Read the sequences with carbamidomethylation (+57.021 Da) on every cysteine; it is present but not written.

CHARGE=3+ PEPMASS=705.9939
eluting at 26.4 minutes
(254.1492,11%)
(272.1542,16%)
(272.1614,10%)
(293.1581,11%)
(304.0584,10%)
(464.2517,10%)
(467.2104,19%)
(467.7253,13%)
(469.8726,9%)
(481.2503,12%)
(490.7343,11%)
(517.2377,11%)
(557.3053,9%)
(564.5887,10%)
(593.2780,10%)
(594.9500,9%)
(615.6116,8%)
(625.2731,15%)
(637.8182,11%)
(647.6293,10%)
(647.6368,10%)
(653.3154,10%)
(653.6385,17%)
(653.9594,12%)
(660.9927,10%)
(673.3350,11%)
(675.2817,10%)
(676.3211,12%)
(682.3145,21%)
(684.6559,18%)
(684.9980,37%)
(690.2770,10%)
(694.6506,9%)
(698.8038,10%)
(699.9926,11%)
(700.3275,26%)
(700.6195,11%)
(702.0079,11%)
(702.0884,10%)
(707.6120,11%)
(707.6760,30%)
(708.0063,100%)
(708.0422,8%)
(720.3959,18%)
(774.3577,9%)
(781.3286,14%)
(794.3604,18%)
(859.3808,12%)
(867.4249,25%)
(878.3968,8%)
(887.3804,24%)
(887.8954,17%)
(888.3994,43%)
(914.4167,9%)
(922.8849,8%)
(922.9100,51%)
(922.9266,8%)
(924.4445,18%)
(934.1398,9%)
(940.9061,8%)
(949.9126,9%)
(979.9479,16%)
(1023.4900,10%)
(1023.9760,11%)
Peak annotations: 720.40 (y6), 867.42 (y7 +M[Oxidation]), 794.36 (y13++), 887.38 (y15++ +GE), 922.91 (y16++ +A), 615.61 (y16+++), 682.31 (y18+++ +SI), 272.16 (b3 +ASI), 517.24 (b10++), 625.27 (b12++ +SE), 698.80 (b13++ +M[Oxidation]), 949.91 (b17++), 878.40 (y15-H2O++), 254.15 (b3-H2O), 914.42 (b9-H2O), 940.91 (b17-H2O++), 684.66 (prec-CH4SO+++), 699.99 (prec-H2O+++), 700.33 (prec-NH3+++)
Peptide matches:
* ASIAGEHHETSEM[Oxidation]YPEIAK 90%
PTMs: oxidation on M13
Error: +0.9 ppm
Bonds covered: 8 of 18
Protein: Ferritin-like diiron domain-containing protein (NEF87_002171, A0ABY6HTK6)
Taxon: Candidatus Lokiarchaeum
Neutral mass: 2114.960 Da
Order taken from the database: S2-I3, G5-E6, H7-T10, S11-E12, Y14-I17, A18-K19

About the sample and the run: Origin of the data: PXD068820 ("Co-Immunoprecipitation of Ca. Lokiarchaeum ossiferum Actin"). The origin of the sample is Candidatus Lokiarchaeum ossiferum. Recorded for this sample: material: formaldehyde-crosslinked cell lysate; treatment: anti-Lokiactin antibody pull-down; extract: immunoprecipitation, on-bead digest. enzyme=trypsin. Instrument of acquisition: timsTOF HT.